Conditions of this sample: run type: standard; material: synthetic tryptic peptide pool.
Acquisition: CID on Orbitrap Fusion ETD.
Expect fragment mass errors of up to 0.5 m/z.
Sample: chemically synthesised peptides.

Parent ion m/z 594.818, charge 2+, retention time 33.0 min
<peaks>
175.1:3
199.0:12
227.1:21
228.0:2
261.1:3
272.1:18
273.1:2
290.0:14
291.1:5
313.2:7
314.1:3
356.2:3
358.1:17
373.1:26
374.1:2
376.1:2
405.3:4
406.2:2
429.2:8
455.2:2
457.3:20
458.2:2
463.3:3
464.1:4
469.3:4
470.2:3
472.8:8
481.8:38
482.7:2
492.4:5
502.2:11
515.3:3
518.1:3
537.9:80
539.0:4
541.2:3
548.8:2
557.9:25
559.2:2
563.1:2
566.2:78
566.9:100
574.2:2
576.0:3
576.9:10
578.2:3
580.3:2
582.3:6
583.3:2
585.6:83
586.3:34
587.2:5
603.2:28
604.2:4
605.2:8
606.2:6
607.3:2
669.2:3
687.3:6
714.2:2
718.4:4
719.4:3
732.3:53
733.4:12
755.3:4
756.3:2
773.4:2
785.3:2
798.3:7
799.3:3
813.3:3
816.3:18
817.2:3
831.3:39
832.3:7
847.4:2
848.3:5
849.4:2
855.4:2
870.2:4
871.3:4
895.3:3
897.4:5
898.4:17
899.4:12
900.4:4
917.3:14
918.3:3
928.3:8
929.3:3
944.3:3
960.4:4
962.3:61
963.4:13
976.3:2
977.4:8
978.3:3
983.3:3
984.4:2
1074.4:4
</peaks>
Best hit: LLMVETETPR 99%
Monoisotopic mass: 1187.6220 Da
Bonds covered: 8 of 9
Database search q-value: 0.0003
Measured neutral mass: 1187.621 Da
Residues whose order the peaks leave open: none
Peak identities: y1 at 175.1, a2 at 199.0, b2 at 227.1, y2 at 272.1, b3 at 358.1, y3 at 373.1, y3 isotope at 374.1, a4 at 429.2, b4 at 457.3, b4 isotope at 458.2, y8-H2O 2+ at 472.8, y8 2+ at 481.8, y4 at 502.2, prec-H2O 2+ at 585.6, y5 at 603.2, y5 isotope at 604.2, b6-H2O at 669.2, b6 at 687.3, y6-H2O at 714.2, y6 at 732.3, y6 isotope at 733.4, b7-H2O at 798.3, b7-H2O isotope at 799.3, y7-H2O at 813.3, b7 at 816.3, b7 isotope at 817.2, y7 at 831.3, y7 isotope at 832.3, b8 at 917.3, b8 isotope at 918.3, y8 at 962.3, y8 isotope at 963.4